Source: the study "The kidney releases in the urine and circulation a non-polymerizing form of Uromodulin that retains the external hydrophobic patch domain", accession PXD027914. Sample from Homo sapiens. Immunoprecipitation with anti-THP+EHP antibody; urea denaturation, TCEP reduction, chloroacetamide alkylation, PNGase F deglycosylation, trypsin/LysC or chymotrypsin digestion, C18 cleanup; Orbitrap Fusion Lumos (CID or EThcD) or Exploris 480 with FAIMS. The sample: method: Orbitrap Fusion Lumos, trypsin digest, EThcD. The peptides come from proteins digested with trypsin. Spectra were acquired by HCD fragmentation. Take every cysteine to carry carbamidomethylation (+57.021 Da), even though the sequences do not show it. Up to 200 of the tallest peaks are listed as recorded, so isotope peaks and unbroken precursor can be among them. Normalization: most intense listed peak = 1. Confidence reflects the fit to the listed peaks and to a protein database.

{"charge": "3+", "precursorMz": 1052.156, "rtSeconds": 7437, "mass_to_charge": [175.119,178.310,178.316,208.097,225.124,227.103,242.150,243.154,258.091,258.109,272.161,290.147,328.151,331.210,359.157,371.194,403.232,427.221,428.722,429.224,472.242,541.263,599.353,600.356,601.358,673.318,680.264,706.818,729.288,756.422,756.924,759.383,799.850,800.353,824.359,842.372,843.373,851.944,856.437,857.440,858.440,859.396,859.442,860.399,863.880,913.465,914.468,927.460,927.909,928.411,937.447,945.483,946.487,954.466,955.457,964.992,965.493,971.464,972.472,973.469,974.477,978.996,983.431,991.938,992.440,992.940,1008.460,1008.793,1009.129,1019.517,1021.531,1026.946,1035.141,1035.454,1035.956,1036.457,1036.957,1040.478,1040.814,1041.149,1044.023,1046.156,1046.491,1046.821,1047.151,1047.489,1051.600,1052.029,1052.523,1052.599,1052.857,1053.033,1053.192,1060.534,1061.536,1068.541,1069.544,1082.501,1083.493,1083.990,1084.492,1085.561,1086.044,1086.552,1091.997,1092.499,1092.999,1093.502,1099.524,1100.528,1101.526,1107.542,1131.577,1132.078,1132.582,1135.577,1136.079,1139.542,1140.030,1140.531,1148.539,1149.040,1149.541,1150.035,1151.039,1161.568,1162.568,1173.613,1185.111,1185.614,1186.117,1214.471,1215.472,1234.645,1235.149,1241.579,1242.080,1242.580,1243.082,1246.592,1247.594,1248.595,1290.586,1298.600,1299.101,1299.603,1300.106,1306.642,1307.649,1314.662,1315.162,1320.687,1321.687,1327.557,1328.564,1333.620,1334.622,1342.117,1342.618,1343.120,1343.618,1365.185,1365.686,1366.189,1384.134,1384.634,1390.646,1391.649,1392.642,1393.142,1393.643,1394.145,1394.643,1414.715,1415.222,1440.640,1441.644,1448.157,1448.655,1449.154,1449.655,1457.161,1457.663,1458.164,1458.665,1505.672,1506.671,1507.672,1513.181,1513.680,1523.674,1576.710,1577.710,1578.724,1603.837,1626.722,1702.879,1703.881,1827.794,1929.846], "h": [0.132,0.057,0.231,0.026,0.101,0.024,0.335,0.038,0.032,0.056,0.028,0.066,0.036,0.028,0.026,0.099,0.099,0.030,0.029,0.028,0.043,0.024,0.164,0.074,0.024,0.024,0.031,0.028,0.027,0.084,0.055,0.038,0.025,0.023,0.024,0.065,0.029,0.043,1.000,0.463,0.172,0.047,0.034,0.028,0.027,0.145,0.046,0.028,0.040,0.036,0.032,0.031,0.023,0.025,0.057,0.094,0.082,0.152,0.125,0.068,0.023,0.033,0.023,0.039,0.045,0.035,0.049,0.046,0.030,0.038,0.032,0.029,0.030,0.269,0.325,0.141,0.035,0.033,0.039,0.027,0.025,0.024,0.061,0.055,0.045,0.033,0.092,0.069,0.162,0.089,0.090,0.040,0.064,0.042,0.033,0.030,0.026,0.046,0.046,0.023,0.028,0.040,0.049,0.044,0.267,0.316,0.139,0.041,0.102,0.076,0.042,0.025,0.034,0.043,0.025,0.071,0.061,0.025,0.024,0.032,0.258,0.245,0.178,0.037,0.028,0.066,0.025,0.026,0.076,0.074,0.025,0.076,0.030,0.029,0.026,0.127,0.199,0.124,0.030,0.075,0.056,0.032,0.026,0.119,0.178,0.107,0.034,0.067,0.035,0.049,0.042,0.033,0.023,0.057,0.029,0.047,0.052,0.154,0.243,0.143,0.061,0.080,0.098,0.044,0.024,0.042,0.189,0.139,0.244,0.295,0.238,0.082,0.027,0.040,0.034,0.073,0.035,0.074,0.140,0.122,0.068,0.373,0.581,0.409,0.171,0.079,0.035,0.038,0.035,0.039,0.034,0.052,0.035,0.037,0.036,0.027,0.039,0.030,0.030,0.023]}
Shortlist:
- LQETSNWLLSQQQADGSFQDPCPVLDR with a sodium ion in place of a proton (+21.982 Da); the site is not settled: 90%
Protein: Complement C4-A (C4A, P0C0L4) | Residues: 1100-1126 | Taxon: Homo sapiens
Ions assigned: [(175.12, "y1 +R"), (290.15, "y2 +D"), (403.23, "y3 +L"), (599.35, "y5 +PV"), (759.38, "y6 +C"), (856.44, "y7 +P"), (428.72, "y7(2+)"), (971.46, "y8 +D"), (1099.52, "y9 +Q"), (1246.59, "y10 +F"), (1333.62, "y11 +S"), (1390.65, "y12 +G"), (799.85, "y14(2+) +AD[Cation:Na]"), (863.88, "y15(2+) +Q"), (927.91, "y16(2+) +Q"), (991.94, "y17(2+) +Q"), (1035.45, "y18(2+) +S"), (1092.00, "y19(2+) +L"), (1148.54, "y20(2+) +L"), (1241.58, "y21(2+) +W"), (1298.60, "y22(2+) +N"), (1342.12, "y23(2+) +S"), (1392.64, "y24(2+) +T"), (1457.16, "y25(2+) +E"), (242.15, "b2 +LQ"), (371.19, "b3 +E"), (472.24, "b4 +T"), (673.32, "b6 +SN"), (859.40, "b7 +W"), (1085.56, "b9 +LL"), (1082.50, "y9-NH3"), (983.43, "y17-NH3(2+)"), (1026.95, "y18-NH3(2+)"), (1083.49, "y19-NH3(2+)"), (1139.54, "y20-H2O(2+)"), (1140.03, "y20-NH3(2+)"), (1384.13, "y24-NH3(2+)"), (1448.16, "y25-H2O(2+)"), (225.12, "b2-NH3"), (541.26, "b5-H2O"), (842.37, "b7-NH3"), (954.47, "b8-H2O"), (955.46, "b8-NH3"), (1068.54, "b9-NH3"), (1046.16, "precursor-H2O(3+)"), (1046.49, "precursor-NH3(3+)"), (258.09, "PC internal"), (258.11, "QE internal"), (359.16, "QET internal"), (243.15, "b2 M+1"), (429.22, "y7(2+) M+1"), (600.36, "y5 M+1"), (601.36, "y5 M+2"), (800.35, "y14(2+) M+1"), (843.37, "b7-NH3 M+1"), (857.44, "y7 M+1"), (858.44, "y7 M+2"), (859.44, "y7 M+3"), (860.40, "b7 M+1"), (928.41, "y16(2+) M+1"), (972.47, "y8 M+1"), (973.47, "y8 M+2"), (974.48, "y8 M+3"), (992.44, "y17(2+) M+1"), (992.94, "y17(2+) M+2"), (1035.96, "y18(2+) M+1"), (1036.46, "y18(2+) M+2"), (1036.96, "y18(2+) M+3"), (1046.82, "precursor-NH3(3+) M+1"), (1047.15, "precursor-NH3(3+) M+2"), (1047.49, "precursor-NH3(3+) M+3"), (1069.54, "b9-NH3 M+1"), (1083.99, "y19-NH3(2+) M+1"), (1084.49, "y19-NH3(2+) M+2"), (1092.50, "y19(2+) M+1"), (1093.00, "y19(2+) M+2"), (1093.50, "y19(2+) M+3"), (1100.53, "y9 M+1"), (1101.53, "y9 M+2"), (1140.53, "y20-NH3(2+) M+1"), (1149.04, "y20(2+) M+1"), (1149.54, "y20(2+) M+2"), (1150.04, "y20(2+) M+3"), (1242.08, "y21(2+) M+1"), (1242.58, "y21(2+) M+2"), (1243.08, "y21(2+) M+3"), (1247.59, "y10 M+1"), (1248.60, "y10 M+2"), (1299.10, "y22(2+) M+1"), (1299.60, "y22(2+) M+2"), (1300.11, "y22(2+) M+3"), (1334.62, "y11 M+1"), (1342.62, "y23(2+) M+1"), (1343.12, "y23(2+) M+2"), (1343.62, "y23(2+) M+3"), (1384.63, "y24-NH3(2+) M+1"), (1391.65, "y12 M+1"), (1393.14, "y24(2+) M+1"), (1393.64, "y24(2+) M+2"), (1394.15, "y24(2+) M+3"), (1448.66, "y25-H2O(2+) M+1"), (1449.15, "y25-H2O(2+) M+2"), (1449.66, "y25-H2O(2+) M+3"), (1457.66, "y25(2+) M+1"), (1458.16, "y25(2+) M+2"), (1458.67, "y25(2+) M+3")]